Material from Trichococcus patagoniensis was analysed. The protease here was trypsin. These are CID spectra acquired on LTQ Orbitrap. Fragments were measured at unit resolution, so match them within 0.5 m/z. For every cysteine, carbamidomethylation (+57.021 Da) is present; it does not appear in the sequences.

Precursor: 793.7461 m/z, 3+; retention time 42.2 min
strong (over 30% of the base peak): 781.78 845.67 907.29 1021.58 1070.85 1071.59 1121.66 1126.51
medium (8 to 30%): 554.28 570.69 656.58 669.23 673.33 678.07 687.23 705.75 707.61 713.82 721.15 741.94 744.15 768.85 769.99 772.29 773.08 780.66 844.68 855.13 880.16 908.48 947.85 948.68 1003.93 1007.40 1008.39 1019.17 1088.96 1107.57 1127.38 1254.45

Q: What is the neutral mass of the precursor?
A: The value is 2378.216 Da, the product of (m/z − 1.00728) and 3.

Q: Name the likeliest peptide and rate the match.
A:
* HTVFGQVEAGMDTVYAIEGVKK [99%]

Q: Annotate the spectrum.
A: 673.33 -> y6; 907.29 -> y8; 1107.57 -> y10; 554.28 -> y10++; 705.75 -> y13++; 947.85 -> y18++; 1021.58 -> y19++; 1070.85 -> y20++; 1121.66 -> y21++; 687.23 -> b13++; 1003.93 -> b19++; 1008.39 -> b10-H2O; 908.48 -> y8 isotope

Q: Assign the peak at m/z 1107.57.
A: What appears at m/z 1107.57 is y10, namely the last 10 residues (TVYAIEGVKK), charge 1+.